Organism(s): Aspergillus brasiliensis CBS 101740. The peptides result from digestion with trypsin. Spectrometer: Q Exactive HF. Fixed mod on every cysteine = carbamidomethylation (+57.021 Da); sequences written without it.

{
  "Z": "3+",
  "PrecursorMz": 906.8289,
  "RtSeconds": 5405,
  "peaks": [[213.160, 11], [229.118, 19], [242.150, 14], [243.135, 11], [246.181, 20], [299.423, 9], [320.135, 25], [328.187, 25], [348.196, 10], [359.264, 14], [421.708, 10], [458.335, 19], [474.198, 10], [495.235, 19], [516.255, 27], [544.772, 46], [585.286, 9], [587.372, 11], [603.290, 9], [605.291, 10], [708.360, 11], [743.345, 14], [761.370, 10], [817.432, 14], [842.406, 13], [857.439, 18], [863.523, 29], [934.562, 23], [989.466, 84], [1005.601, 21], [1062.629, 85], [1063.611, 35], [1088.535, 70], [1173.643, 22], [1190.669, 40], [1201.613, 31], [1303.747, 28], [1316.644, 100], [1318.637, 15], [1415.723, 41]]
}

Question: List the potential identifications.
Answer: [-17.0265]-QHAPVSGTVEVIDVIQGAAYLEVLVK
Estimated confidence: 0.99

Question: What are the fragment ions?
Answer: b13 1316.64, y10 1062.63, b10 989.47, b11 1088.54, b11++ 544.77, b14 1415.72, y11 1190.67, b12 1201.61, y7 863.52, y12 1303.75, b5 516.26, b3 320.14, internal-VEV 328.19, y8 934.56, y11-NH3 1173.64, y9 1005.60, y2 246.18, b10++ 495.24, internal-VE 229.12, y4 458.34, b17++ 857.44, b8-H2O 743.35, y3 359.26, internal-IQ 242.15, b9-H2O 842.41, b14++ 708.36, internal-VI 213.16, internal-LE 243.14, y5 587.37, b8 761.37, b9-H2O++ 421.71, b6 603.29, b6-H2O 585.29

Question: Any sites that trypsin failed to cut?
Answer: No missed sites.

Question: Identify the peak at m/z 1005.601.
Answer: Ion y9 is the peak at m/z 1005.601: the last 9 residues (AAYLEVLVK), charge 1+.

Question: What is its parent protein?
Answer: Phosphatidylserine decarboxylase (ASPBRDRAFT_49221, A0A1L9U396), residues 263 to 288.